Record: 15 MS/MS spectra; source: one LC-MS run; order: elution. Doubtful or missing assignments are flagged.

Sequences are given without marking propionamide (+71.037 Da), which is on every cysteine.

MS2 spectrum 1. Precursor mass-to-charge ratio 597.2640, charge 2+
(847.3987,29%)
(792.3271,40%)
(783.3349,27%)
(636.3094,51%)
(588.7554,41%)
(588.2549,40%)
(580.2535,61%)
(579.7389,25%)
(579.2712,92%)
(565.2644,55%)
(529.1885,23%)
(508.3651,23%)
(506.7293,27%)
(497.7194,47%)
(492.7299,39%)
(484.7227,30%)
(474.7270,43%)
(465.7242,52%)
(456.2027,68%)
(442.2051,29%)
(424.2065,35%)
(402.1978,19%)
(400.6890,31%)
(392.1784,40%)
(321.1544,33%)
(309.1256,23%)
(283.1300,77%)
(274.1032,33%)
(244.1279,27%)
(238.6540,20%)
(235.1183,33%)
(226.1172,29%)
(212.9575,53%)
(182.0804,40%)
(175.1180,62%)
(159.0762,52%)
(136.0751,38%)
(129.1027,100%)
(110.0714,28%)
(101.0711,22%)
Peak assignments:
ion	m/z
imm(Q)	101.07
imm(H)	110.07
imm(Y)	136.08
b2	159.08
y1	182.08
internal PH	235.12
internal DK	244.13
b3	274.10
y2	283.13
b7++	392.18
b4	402.20
b8++	456.20
b9-H2O++	497.72
b9++	506.73
p-CH4SO++	565.26
p-H2O++	588.25
p-NH3++	588.76
b6	636.31
b7	783.33
y6	792.33
b8-CH4SO	847.40
Call: TGDKPHM[Oxidation]QTY (prob. 0.99)
Modified residues: oxidation on M7
Theoretical neutral mass: 1192.5183 Da

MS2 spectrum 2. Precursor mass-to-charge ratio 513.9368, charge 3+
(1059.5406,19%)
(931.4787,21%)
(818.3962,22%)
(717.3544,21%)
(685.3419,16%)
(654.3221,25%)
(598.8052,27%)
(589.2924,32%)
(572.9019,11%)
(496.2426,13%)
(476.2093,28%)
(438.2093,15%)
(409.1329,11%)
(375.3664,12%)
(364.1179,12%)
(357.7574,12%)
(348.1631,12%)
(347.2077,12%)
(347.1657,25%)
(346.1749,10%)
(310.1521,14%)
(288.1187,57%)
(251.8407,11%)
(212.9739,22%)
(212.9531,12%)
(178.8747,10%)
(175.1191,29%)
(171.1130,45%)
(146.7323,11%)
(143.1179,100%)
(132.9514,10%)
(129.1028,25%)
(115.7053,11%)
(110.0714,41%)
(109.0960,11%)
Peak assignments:
ion	m/z
imm(H)	110.07
a2	143.12
b2	171.11
y1	175.12
internal ATH	310.15
y3	347.17
internal ATHQ	438.21
y4	476.21
y5	589.29
y10++	598.81
y6	717.35
y7	818.40
y8	931.48
y9	1059.54
Call: AVATHQITQLEGDR as its M+1 isotope (prob. 0.99)
Modified residues: none
Theoretical neutral mass: 1537.7849 Da

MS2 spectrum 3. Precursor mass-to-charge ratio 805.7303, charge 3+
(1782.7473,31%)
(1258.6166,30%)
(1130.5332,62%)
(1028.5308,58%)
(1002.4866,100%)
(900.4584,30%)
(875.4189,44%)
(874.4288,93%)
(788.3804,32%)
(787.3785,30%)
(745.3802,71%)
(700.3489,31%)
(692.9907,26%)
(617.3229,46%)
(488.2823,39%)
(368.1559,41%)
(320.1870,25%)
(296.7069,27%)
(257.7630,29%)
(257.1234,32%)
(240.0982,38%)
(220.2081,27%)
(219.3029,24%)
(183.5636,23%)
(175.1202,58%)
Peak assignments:
ion	m/z
y1	175.12
internal QQ	257.12
y4	488.28
y5	617.32
b6	700.35
y6	745.38
b7	787.38
b7 isotope	788.38
y7	874.43
b8	900.46
y8	1002.49
b9	1028.53
y9	1130.53
y10	1258.62
Call: LKEAEESLQQQQQEQEEALR as its M+1 isotope (prob. 0.98)
Modified residues: none
Theoretical neutral mass: 2413.1721 Da

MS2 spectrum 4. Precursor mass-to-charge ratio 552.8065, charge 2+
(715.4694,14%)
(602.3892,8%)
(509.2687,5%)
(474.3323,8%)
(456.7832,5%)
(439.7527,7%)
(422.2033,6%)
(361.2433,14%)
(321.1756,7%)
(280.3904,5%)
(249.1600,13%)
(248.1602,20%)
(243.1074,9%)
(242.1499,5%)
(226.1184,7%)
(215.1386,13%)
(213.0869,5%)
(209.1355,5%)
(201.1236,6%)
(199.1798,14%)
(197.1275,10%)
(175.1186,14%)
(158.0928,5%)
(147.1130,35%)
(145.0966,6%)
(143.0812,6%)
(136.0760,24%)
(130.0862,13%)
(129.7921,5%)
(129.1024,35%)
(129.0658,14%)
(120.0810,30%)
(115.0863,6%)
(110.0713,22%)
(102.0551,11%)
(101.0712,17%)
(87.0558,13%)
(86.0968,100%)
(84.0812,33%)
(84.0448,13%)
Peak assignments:
ion	m/z
imm(Q-NH3)	84.04
imm(K-NH3)	84.08
imm(L/I)	86.10
imm(N)	87.06
a2	101.07
b2	129.07
y1-H2O	129.10
y1-NH3	130.09
y1	147.11
internal LT-H2O	197.13
internal LT	215.14
internal LQ	242.15
b3	243.11
y2	248.16
y3	361.24
y4	474.33
y5	602.39
y6	715.47
Call: GANM[Oxidation]LQILTK (prob. 0.99)
Modified residues: oxidation on M4
Theoretical neutral mass: 1103.6009 Da

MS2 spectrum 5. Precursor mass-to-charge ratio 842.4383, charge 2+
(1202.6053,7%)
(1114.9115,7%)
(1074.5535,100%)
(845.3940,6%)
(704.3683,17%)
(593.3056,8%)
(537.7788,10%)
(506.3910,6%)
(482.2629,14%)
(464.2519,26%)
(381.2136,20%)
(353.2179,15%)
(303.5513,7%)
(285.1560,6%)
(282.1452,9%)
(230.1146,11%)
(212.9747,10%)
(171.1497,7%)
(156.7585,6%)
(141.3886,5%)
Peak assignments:
ion	m/z
b3	282.15
b5-H2O	464.25
b5	482.26
y11++	537.78
y12-NH3++	593.31
y11	1074.55
y12	1202.61
Call: PSPSLQPSSSSGKTPAR (prob. 0.60)

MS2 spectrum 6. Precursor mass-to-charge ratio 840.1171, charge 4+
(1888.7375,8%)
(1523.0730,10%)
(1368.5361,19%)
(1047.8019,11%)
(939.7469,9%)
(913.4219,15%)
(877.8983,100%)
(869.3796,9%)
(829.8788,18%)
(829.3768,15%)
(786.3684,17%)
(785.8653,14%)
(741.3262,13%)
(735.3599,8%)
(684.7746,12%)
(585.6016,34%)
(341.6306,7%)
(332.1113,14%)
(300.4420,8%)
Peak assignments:
ion	m/z
b3	332.11
y16+++	585.60
b12++	684.77
y14++	785.87
y14++ isotope	786.37
y15++	829.38
y15++ isotope	829.88
y16-NH3++	869.38
y16++	877.90
y17++	913.42
b12	1368.54
Call: SEDFSVSKEDEDYAPSGGECHEDAVNELVK as its M+1 isotope (prob. 0.60)

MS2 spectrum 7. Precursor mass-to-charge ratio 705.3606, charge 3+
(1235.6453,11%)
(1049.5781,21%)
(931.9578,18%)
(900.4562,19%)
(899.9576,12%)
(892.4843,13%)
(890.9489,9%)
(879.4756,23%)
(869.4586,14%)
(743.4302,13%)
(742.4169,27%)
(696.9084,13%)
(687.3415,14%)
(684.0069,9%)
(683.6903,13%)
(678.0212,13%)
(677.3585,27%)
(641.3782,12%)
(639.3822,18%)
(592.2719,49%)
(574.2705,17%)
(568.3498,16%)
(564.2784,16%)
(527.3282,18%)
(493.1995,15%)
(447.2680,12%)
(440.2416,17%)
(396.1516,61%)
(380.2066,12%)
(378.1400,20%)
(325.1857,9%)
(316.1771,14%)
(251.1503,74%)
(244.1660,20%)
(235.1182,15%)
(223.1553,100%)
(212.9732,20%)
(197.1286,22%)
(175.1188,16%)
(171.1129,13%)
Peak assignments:
ion	m/z
internal GI	171.11
y1	175.12
a2	223.16
b2	251.15
b3-H2O	380.21
y8++	440.24
y5	527.33
y6	641.38
p-CH4SO+++	683.69
y7	742.42
y8	879.48
y17-CH4SO++	899.96
y17-CH4SO++ isotope	900.46
y17++	931.96
y10	1049.58
y12	1235.65
Call: HIFYGM[Oxidation]IADGIHTNPAALR as its M+1 isotope (prob. 0.90)
Modified residues: oxidation on M6
Theoretical neutral mass: 2112.0575 Da

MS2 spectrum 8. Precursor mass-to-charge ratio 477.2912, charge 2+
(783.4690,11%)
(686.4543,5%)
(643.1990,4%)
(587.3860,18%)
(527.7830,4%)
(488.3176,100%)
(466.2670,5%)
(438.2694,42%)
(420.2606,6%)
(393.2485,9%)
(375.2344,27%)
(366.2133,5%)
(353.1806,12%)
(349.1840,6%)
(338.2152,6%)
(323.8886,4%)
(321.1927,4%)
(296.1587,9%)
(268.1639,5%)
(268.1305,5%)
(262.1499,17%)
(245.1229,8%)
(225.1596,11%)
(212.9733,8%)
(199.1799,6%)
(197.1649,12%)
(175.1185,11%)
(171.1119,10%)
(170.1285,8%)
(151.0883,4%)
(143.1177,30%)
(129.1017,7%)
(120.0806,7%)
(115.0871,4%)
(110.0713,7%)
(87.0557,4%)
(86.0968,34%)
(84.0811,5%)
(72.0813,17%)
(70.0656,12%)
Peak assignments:
ion	m/z
imm(V)	72.08
imm(L/I)	86.10
a2	143.12
b2	171.11
y1	175.12
y2-NH3	245.12
y2	262.15
b3	268.13
internal N[Ammonia-loss]VV	296.16
b4-H2O	349.18
y3	375.23
a5	438.27
b5	466.27
y4	488.32
y5	587.39
y6	686.45
y7	783.47
Call: GLN[Ammonia-loss]VVLISR (prob. 0.90)
Modified residues: ammonia loss on N3
Theoretical neutral mass: 952.5706 Da

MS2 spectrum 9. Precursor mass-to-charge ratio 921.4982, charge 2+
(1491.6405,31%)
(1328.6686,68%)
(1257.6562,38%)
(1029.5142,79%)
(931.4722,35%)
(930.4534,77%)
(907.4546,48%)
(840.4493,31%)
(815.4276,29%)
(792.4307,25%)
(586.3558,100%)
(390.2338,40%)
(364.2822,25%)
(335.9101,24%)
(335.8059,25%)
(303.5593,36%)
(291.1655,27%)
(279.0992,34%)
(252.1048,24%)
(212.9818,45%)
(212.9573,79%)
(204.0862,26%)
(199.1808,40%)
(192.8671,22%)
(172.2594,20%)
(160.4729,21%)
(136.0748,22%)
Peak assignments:
ion	m/z
a2	199.18
y3	291.17
y4	390.23
y6	586.36
y8	815.43
y9	930.45
y10	1029.51
y13	1328.67
Call: LITSVAEVVN[Deamidated]NDPVVGSK (prob. 0.85)
Modified residues: deamidation on N10
Theoretical neutral mass: 1840.9782 Da

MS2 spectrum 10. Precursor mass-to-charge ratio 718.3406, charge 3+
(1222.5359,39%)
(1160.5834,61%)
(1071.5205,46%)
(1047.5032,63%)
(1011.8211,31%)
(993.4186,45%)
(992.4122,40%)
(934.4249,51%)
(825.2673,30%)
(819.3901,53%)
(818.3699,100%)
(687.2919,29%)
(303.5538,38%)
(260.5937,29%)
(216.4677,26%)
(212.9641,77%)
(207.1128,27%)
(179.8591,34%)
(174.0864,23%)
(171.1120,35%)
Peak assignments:
ion	m/z
y7	818.37
b7	819.39
b8	934.42
y8	992.41
y8 isotope	993.42
b9	1047.50
b10	1160.58
Call: GFLTERDDILCPDCGKDI as its M+1 isotope (prob. 0.90)
Modified residues: only the fixed ones
Theoretical neutral mass: 2150.9976 Da

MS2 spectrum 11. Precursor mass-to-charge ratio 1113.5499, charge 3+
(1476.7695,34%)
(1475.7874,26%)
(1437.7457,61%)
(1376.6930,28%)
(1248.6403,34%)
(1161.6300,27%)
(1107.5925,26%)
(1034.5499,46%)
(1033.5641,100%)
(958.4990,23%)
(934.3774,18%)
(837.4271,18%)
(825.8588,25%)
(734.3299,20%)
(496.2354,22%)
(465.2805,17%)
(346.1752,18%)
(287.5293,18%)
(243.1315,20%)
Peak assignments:
ion	m/z
b2	243.13
y4	496.24
b6	734.33
y7	837.43
y11	1248.64
y12	1376.69
Call: IEFETNPESSTADQTLVVQSQPVEVIYDAK as its M+1 isotope (prob. 0.90)
Modified residues: none
Theoretical neutral mass: 3336.6249 Da

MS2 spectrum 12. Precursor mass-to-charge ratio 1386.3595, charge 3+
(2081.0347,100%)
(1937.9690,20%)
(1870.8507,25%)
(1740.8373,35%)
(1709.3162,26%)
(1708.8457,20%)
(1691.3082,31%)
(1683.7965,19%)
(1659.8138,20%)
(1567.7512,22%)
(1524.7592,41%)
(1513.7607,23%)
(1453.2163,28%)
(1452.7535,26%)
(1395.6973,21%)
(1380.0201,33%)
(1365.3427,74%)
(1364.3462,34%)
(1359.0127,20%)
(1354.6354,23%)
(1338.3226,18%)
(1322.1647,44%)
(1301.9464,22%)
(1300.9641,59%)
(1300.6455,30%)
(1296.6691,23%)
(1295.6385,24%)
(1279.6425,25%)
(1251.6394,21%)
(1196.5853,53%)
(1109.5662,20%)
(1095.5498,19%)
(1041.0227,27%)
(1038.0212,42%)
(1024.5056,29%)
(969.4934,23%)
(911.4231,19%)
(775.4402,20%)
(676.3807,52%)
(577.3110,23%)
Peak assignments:
ion	m/z
b6	577.31
b7	676.38
b8	775.44
y8	911.42
b18++	969.49
y9	1024.51
b19++	1038.02
y20++	1041.02
y10	1095.55
y21++	1109.57
y11	1196.59
b12	1251.64
y12	1295.64
y36+++	1300.65
y25++	1322.16
p-NH3+++	1380.02
y26++	1395.70
y15	1524.76
b18	1937.97
y20	2081.03
Call: AALPSHVVTM[Oxidation]LDNFPTNLHPMSQLSAAVTALNSESTFAR as its M+2 isotope (prob. 0.55) or AALPSHVVTM[Oxidation]LDN[Deamidated]FPTNLHPMSQLSAAVTALNSESTFAR as its M+1 isotope (prob. 0.35)
Either deamidation, or the instrument picked a heavier isotope.

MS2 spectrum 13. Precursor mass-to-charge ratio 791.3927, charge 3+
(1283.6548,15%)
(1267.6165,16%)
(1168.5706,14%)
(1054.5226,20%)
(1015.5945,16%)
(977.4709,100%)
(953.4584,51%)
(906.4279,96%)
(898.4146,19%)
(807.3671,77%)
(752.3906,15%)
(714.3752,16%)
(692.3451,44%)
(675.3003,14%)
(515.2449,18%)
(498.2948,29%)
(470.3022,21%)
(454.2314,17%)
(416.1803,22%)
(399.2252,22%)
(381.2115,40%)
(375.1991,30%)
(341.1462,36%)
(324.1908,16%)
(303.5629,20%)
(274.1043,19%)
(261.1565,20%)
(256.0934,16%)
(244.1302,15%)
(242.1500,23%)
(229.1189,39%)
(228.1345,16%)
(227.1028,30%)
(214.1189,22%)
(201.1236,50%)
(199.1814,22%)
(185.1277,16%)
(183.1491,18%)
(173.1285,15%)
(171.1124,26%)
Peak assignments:
ion	m/z
internal LG	171.11
internal LA	185.13
a2	201.12
internal VN	214.12
internal PE	227.10
internal NL	228.13
b2	229.12
y2-NH3	244.13
y2	261.16
b3-H2O	324.19
internal PEN	341.15
y3	375.20
b4-H2O	381.21
b4	399.23
internal PENL	454.23
a5	470.30
b5	498.29
y5	692.35
y6	807.37
y7	906.43
y8	977.47
b11	1168.57
Call: EVLGVSIEDPENLAVDW[Dioxidation]VNNK (prob. 0.85)
Modified residues: dioxidation on W17
Theoretical neutral mass: 2371.1543 Da

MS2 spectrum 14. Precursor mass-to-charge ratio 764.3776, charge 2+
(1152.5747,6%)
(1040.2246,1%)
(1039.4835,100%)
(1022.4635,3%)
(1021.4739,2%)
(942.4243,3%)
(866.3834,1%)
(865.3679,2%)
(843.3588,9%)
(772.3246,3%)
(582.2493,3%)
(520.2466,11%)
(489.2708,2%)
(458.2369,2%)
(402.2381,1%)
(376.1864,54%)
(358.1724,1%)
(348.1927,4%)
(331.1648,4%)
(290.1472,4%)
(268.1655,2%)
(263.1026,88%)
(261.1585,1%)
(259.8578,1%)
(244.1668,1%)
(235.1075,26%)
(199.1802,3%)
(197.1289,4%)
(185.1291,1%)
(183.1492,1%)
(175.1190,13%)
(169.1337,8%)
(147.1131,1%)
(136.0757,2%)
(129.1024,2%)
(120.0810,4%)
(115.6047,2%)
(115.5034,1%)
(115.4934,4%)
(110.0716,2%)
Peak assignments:
ion	m/z
imm(F)	120.08
imm(Y)	136.08
internal PV-CO	169.13
y1	175.12
internal PV	197.13
a2	235.11
internal FL	261.16
b2	263.10
internal PVA	268.17
y2	290.15
a3	348.19
b3-H2O	358.17
b3	376.19
internal PVAW[Trp->Kynurenin]	458.24
b4	489.27
y8++	520.25
y4	582.25
y5	772.32
y6	843.36
y7	942.42
y8-H2O	1021.47
y8-NH3	1022.46
y8	1039.48
y9	1152.57
Call: DFLIPVAW[Trp->Kynurenin]YEDR (prob. 0.90)
Modified residues: oxidation to kynurenine on W8
Theoretical neutral mass: 1526.7405 Da

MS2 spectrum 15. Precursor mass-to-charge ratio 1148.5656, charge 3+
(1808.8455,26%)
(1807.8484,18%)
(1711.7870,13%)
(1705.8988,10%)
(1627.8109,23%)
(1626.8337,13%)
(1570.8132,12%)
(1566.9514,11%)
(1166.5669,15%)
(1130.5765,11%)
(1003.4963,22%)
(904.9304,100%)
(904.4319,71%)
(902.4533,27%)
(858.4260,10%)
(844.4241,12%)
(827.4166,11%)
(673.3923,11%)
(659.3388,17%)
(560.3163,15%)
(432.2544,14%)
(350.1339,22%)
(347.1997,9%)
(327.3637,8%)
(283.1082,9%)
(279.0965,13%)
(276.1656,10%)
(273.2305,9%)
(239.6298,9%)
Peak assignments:
ion	m/z
b2	279.10
y3	347.20
b3	350.13
b6-H2O	659.34
y8	902.45
y17++	904.43
y17++ isotope	904.93
y9	1003.50
y10	1166.57
y17	1807.85
y17 isotope	1808.85
Call: DYALLTLPAEFASQLPPDGGAFYTPETIDTAR as its M+3 isotope (prob. 0.40) or DYALLTLPAEFASQ[Deamidated]LPPDGGAFYTPETIDTAR as its M+2 isotope (prob. 0.20)
Either deamidation, or the instrument picked a heavier isotope.

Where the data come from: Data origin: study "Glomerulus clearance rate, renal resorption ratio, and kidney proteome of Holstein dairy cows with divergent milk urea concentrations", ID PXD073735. Sampled organism(s): Bos taurus. Kidney cortex and medulla powder was lysed, separated by SDS-PAGE, and each lane cut into 10 slices for in-gel trypsin digestion. Peptides were run on EASY-nLC 1200 C18 nanoLC with a Q Exactive HF Orbitrap; slice data merged per animal. Conditions of this sample: strain: German Holstein; material: kidney cortex and medulla; medium: total mixed ration, 15% crude protein. The digesting enzyme was trypsin. Instrument of acquisition: Q Exactive HF.